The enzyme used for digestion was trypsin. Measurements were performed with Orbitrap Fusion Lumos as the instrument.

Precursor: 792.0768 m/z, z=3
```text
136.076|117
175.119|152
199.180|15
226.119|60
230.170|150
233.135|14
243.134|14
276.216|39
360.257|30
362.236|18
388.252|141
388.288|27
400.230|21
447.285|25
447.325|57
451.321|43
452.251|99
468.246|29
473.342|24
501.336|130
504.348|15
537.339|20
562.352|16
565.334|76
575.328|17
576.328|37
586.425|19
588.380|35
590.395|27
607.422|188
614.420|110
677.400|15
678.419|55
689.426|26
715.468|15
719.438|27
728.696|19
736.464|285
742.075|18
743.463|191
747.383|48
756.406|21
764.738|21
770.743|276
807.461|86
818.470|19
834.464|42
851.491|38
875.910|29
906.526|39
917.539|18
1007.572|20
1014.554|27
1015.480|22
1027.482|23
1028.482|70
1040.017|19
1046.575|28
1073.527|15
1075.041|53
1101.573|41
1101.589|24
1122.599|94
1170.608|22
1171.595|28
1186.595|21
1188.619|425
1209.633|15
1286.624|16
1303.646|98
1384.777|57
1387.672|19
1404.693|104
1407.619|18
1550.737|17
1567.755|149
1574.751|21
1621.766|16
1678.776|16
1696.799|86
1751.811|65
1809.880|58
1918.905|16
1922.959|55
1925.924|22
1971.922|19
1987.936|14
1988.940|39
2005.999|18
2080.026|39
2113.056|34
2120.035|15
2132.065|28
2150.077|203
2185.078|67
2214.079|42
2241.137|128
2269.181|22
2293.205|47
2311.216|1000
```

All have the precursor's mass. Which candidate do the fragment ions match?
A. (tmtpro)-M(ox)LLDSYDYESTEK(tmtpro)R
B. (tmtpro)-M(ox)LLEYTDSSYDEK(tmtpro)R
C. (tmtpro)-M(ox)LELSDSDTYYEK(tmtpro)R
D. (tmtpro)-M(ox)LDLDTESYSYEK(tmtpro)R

Candidate B.

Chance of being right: 99%
Annotated peaks: 136.076 Imm-Y, 175.119 y1, 452.251 b1, 501.336 b2-CH4SO, 537.339 a2, 565.334 b2, 590.395 y2-NH3, 607.422 y2, 614.420 b3-CH4SO, 678.419 b3, 719.438 y3-NH3, 736.464 y3, 743.463 b4-CH4SO, 770.743 precursor-CH4SO+++, 807.461 b4, 834.464 y4-NH3, 851.491 y4, 906.526 b5-CH4SO, 1007.572 b6-CH4SO, 1014.554 y5, 1101.589 y6, 1122.599 b7-CH4SO, 1170.608 y7-H2O, 1171.595 y7-NH3, 1186.595 b7, 1188.619 y7, 1209.633 b8-CH4SO, 1286.624 y8-NH3, 1303.646 y8, 1387.672 y9-NH3, 1404.693 y9, 1550.737 y10-NH3, 1567.755 y10, 1574.751 b11-CH4SO, 1678.776 y11-H2O, 1696.799 y11, 1809.880 y12, 1922.959 y13